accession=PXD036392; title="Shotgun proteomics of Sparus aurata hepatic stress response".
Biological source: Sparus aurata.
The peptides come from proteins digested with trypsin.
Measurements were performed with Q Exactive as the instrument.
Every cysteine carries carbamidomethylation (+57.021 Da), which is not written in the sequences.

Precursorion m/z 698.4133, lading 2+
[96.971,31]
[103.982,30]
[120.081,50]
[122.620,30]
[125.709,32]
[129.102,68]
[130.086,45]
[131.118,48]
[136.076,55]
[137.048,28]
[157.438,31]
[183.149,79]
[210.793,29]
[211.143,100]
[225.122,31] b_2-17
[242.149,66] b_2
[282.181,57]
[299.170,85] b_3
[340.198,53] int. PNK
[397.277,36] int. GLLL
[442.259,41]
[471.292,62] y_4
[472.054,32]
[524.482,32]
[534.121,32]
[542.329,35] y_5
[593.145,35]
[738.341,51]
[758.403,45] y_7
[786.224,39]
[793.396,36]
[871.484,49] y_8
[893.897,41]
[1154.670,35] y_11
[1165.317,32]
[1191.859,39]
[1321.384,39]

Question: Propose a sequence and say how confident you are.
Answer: LQGLLLTDAPNKL - 0.99